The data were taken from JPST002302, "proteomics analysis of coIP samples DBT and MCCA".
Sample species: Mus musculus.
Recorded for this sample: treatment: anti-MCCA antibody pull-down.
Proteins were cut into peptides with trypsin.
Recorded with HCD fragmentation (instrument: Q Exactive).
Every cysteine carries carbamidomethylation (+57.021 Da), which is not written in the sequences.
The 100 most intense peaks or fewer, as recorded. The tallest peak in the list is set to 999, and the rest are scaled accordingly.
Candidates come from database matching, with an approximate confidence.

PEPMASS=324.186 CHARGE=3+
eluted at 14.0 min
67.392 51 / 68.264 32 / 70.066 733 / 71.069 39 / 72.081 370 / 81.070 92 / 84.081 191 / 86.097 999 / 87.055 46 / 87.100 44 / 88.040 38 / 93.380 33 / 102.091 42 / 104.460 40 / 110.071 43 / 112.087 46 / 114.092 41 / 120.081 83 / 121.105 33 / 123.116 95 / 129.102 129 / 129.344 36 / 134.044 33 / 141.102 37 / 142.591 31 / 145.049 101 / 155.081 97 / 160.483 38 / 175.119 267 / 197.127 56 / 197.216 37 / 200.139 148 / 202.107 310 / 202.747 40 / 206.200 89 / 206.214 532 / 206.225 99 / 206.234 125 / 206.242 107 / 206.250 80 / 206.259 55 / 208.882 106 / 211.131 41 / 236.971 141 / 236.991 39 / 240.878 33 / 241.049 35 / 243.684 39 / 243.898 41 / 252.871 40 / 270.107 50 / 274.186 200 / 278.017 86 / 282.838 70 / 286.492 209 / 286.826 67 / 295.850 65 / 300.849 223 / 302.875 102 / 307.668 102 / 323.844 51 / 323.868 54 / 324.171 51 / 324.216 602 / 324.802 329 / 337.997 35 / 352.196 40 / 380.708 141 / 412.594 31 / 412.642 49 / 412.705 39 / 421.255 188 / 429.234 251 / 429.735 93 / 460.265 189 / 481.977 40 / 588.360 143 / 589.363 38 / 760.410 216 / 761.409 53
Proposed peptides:
#1 LPGDKWVR [high, 99%]
Modified residues: none
Molecular formula: C45H71N13O11
Matched intensity: 46%
Bonds covered: 7 of 7
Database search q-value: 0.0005
Taxon: Mus musculus
Precursor neutral mass: 969.536 Da
Assigned peaks: 70.066 imm P, 71.069 imm P isotope, 72.081 imm V, 84.081 imm K-17, 86.097 imm L/I, 87.100 imm L/I isotope, 88.040 imm D, 112.087 imm R-17, 155.081 int. PG, 175.119 y1, 270.107 int. PGD, 274.186 y2, 286.492 y7^3+, 286.826 y7^3+ isotope, 352.196 y5^2+, 380.708 y6^2+, 429.234 y7^2+, 429.735 y7^2+ isotope, 460.265 y3, 588.360 y4, 589.363 y4 isotope, 760.410 y6, 761.409 y6 isotope